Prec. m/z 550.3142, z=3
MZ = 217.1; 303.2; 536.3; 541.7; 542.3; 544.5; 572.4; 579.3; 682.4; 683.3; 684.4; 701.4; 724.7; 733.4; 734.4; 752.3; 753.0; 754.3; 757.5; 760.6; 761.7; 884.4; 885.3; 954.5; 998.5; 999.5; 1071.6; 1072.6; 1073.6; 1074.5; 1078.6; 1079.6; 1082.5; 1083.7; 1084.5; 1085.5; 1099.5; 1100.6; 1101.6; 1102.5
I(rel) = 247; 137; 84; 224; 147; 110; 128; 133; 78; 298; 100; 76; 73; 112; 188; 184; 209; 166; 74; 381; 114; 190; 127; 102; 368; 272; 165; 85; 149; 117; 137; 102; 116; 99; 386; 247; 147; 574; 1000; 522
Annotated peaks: 682.4 y12 2+, 572.4 z5, 701.4 z6 +E, 1071.6 z10, 536.3 z10 2+, 303.2 c2 +ER, 579.3 c4 +LY, 1078.6 c9, 734.4 a6, 760.6 c13 2+ or y13 2+
Proposed sequence: ERLYSILGELTINK (prob. 0.90)
Mods: none | Formula: C74H125N19O23 | Precursor mass error: +0.7 ppm | Backbone bonds with an ion: 4 of 13 | Source protein: rDNA transcriptional regulator POL5 (POL5, P39985) | Species: Saccharomyces cerevisiae | Observed mass: 1647.921 Da

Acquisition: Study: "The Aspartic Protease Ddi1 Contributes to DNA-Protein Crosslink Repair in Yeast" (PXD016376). organism=Saccharomyces cerevisiae. Experimental condition: material: chromatin fraction. The protease here was trypsin. Acquisition details: instrument Orbitrap Fusion, fragmentation EThcD. Expect fragment mass errors of up to 0.5 m/z.